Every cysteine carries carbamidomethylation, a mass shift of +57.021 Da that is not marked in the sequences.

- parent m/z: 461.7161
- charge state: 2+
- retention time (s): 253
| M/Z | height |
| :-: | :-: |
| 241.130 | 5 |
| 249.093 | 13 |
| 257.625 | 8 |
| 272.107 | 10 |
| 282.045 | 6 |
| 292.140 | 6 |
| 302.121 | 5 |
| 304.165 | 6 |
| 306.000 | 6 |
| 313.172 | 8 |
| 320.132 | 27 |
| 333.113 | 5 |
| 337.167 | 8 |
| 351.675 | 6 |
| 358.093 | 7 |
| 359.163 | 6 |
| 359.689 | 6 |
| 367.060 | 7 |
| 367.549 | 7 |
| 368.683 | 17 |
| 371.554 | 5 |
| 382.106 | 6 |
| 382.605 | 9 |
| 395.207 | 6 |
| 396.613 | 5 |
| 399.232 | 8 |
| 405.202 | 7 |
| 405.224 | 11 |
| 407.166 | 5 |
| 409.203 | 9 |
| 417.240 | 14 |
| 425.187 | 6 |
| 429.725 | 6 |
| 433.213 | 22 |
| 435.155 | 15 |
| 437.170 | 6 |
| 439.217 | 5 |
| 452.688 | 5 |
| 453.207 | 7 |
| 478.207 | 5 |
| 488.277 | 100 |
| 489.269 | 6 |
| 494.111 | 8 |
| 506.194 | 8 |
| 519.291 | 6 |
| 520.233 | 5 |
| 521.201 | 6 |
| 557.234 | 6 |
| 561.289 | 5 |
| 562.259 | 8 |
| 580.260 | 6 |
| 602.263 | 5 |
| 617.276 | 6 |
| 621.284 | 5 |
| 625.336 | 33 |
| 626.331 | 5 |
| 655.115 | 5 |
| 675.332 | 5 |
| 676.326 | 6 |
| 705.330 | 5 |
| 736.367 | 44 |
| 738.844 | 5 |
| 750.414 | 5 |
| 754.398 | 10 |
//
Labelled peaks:
m/z 417.240: y3+ +LER
m/z 488.277: y4+ +A
m/z 625.336: y5+ +H
m/z 313.172: y5++
m/z 736.367: y6+ +Q(-17.03)
m/z 368.683: y6++
m/z 435.155: b4+
m/z 506.194: b5+ +A
m/z 399.232: y3-H2O+
m/z 304.165: y5-H2O++
m/z 407.166: a4+
m/z 453.207: parent-NH3++
m/z 249.093: Q(-17.03)H internal
m/z 320.132: AQ(-17.03)H internal
m/z 433.213: Q(-17.03)HAL internal
Peptide: DAQ(-17.03)HALER 0.70 / another sequence or form 0.30

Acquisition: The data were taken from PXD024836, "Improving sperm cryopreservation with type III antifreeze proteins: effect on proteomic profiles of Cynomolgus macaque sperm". Digestion protease: trypsin. Spectra from timsTOF Pro.